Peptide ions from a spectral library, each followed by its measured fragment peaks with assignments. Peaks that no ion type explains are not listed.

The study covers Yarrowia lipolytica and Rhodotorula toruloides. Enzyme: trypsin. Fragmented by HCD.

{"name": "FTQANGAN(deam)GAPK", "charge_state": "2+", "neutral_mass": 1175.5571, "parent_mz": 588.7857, "moz": [120.080,129.065,129.101,200.102,221.127,226.155,230.112,231.111,244.164,249.122,301.151,359.169,372.223,377.181,448.215,464.726,487.250,515.252,562.259,579.778,615.308,712.327,729.351,800.389,911.420,928.445,1029.488], "rel_int": [43,3,4,4,47,4,15,14,50,22,7,26,24,10,8,11,12,10,5,26,36,5,55,100,30,58,10], "assignment": ["imm F","internal-GA","y1-H2O","internal-QA","a2","y2-H2O","internal-TQ","b2-H2O","y2","b2","internal-TQA","b3-H2O","y4","b3","b4","y10^2","y5","y11^2","b5","precursor-H2O^2","y7","y8-NH3","y8","y9","y10-NH3","y10","y11"]}
Certainty: secure

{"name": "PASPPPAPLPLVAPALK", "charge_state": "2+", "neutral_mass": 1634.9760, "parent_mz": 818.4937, "moz": [141.101,147.111,157.096,169.096,185.091,195.112,256.128,260.196,264.133,266.148,282.143,335.170,353.180,363.201,428.285,450.234,499.323,573.339,593.880,600.313,618.324,642.407,690.933,725.444,734.450,808.528,809.493,828.464,1018.664,1089.701,1186.754,1208.703,1283.808,1380.860], "rel_int": [2,2,3,3,3,2,4,1,3,2,1,1,2,4,7,2,3,1,4,1,3,37,100,3,15,6,2,1,13,2,19,2,26,4], "assignment": ["a2","y1","internal-SP-CO","b2","internal-SP","internal-PP","b3","y2","internal-SPP-H2O","internal-PPA","internal-SPP","b4-H2O","b4","internal-PPPA","y4","b5","y5","internal-PPPAPL","y12^2","b7-H2O","b7","y13^2","y14^2","y15-H2O^2","y15^2","y8","precursor-H2O^2","b9","y10","y11","y12","b13","y13","y14"]}
Certainty: secure

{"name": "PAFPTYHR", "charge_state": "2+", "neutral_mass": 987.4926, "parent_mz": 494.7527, "moz": [110.071,120.081,136.075,141.102,169.097,175.119,217.133,237.124,245.128,265.118,288.648,295.151,312.177,316.166,337.175,401.702,410.709,413.216,475.243,485.746,576.293,655.329,656.314,673.342,802.403,803.388,820.410,891.446], "rel_int": [5,13,2,29,65,10,1,4,1,1,1,2,2,17,19,2,17,1,3,1,9,4,4,100,2,2,41,26], "assignment": ["imm H","imm F","imm Y","a2","b2","y1","internal-FP-CO","internal-TY-CO","internal-FP","internal-TY","y4^2","y2-NH3","y2","b3","y5^2","y6-H2O^2","y6^2","b4","y3","precursor-H2O^2","y4","y5-H2O","y5-NH3","y5","y6-H2O","y6-NH3","y6","y7"]}
Certainty: secure

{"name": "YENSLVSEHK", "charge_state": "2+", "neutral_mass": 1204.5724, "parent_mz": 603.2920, "moz": [110.070,129.102,130.085,136.075,147.111,201.122,202.083,217.081,226.081,244.092,265.117,266.160,267.107,284.170,293.112,315.165,395.203,407.155,413.213,448.231,448.727,457.239,476.173,482.234,494.187,500.245,512.755,513.247,521.761,579.274,581.306,589.262,594.289,594.781,599.314,607.269,712.397,781.414,799.429,895.461,896.444,913.471,1024.503,1025.488,1042.511], "rel_int": [10,4,5,100,11,43,9,3,6,3,81,10,4,28,61,6,5,11,6,3,6,17,5,7,6,43,13,3,11,4,5,6,7,16,48,6,29,4,33,7,15,98,7,6,22], "assignment": ["imm H","y1-H2O","y1-NH3","imm Y","y1","internal-SL","internal-NS","internal-SE","internal-EN-H2O","internal-EN","a2","y2-H2O","internal-EH","y2","b2","internal-NSL","y3-H2O","b3","y3","y8-H2O^2","y8-NH3^2","y8^2","b4-H2O","y4-H2O","b4","y4","y9-H2O^2","y9-NH3^2","y9^2","a5","y5-H2O","b5-H2O","precursor-H2O^2","precursor-NH3^2","y5","b5","y6","y7-H2O","y7","y8-H2O","y8-NH3","y8","y9-H2O","y9-NH3","y9"]}
Certainty: secure

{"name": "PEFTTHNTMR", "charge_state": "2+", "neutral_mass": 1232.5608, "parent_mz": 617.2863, "moz": [110.071,120.080,175.119,199.107,221.127,227.102,231.113,239.113,249.123,277.119,306.160,329.658,371.177,374.171,380.182,407.207,421.698,430.705,457.208,475.217,495.234,504.240,521.250,558.255,559.756,568.761,576.266,608.282,608.776,641.281,658.308,685.330,695.310,713.324,742.334,759.355,827.367,842.396,843.373,860.402,928.410,989.456,990.442,1007.470,1041.449,1059.447,1118.498,1136.511], "rel_int": [3,9,12,41,1,70,2,2,4,2,3,5,3,23,7,6,2,7,6,6,7,60,24,4,18,28,3,27,10,2,44,3,1,5,2,49,2,3,3,63,2,6,4,100,1,4,4,39], "assignment": ["imm H","imm F","y1","a2","internal-FT-CO","b2","internal-FT-H2O","internal-TH","internal-FT","internal-EF","y2","y5^2","y6-H2O^2","b3","y6^2","y3","y7-H2O^2","y7^2","b4-H2O","b4","y8-H2O^2","y8^2","y4","b5-H2O","y9-H2O^2","y9^2","b5","precursor-H2O^2","precursor-NH3^2","y5-NH3","y5","a6","b6-H2O","b6","y6-NH3","y6","b7","y7-H2O","y7-NH3","y7","b8","y8-H2O","y8-NH3","y8","b9-H2O","b9","y9-H2O","y9"]}
Certainty: secure

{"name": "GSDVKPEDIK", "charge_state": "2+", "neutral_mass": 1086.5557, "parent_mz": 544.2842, "moz": [117.065,127.050,129.101,130.085,145.059,147.112,227.102,228.170,242.076,242.185,260.087,260.196,331.160,342.129,359.155,365.210,375.222,414.744,455.212,470.223,472.257,487.253,504.269,515.773,535.277,583.305,601.318,711.399,713.341,729.413,810.358,828.371,913.459,923.448,941.453,943.506], "rel_int": [3,3,61,20,4,44,3,7,20,10,29,100,24,14,25,3,5,11,9,13,8,3,3,6,16,9,67,4,3,32,6,71,3,3,14,8], "assignment": ["a2","b2-H2O","y1-H2O","y1-NH3","b2","y1","internal-PE","internal-VK","b3-H2O","y2-H2O","b3","y2","a4","internal-PED","b4","y6^2","y3","y7^2","internal-PEDI","b5-NH3","y8^2","b5","y4","y9^2","precursor-H2O^2","y5-H2O","y5","y6-H2O","b7","y6","b8-H2O","b8","a9","b9-H2O","b9","y8"]}
Certainty: secure